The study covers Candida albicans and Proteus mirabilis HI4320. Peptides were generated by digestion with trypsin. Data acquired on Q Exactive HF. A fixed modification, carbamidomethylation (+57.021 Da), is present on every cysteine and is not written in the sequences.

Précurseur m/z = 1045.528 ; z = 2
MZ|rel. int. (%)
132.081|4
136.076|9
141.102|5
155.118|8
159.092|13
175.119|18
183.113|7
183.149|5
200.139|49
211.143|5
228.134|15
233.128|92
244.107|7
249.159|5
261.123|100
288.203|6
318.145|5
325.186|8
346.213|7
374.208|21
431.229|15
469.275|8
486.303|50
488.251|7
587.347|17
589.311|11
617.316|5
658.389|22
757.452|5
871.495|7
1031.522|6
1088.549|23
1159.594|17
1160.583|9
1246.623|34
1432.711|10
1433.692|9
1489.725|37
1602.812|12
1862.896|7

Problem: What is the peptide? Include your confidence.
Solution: NIPYIGWSAGCNVATPTIR
Posterior probability: 0.99
Lower-ranked matches: none

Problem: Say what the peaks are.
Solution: 175.119: y1; 288.203: y2; 486.303: y4; 587.347: y5; 658.389: y6; 757.452: y7; 871.495: y8; 1031.522: y9; 1088.549: y10; 1159.594: y11; 1246.623: y12; 1432.711: y13; 1489.725: y14; 1602.812: y15; 1862.896: y17; 228.134: b2; 325.186: b3; 488.251: b4; 469.275: y4-NH3; 200.139: a2; 183.149: internal IP-CO; 211.143: internal IP; 233.128: internal PY-CO; 244.107: internal GW; 261.123: internal PY; 374.208: internal IPY; 431.229: internal PYIG; 136.076: imm. Y; 159.092: imm. W

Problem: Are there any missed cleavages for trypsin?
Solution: None present.

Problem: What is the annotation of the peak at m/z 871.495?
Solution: The peak at m/z 871.495 is y8: the last 8 residues (NVATPTIR), charge 1+.

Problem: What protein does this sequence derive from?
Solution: Dipeptidase E (pepE, B4EWD8, Proteus mirabilis), residues 114 to 132.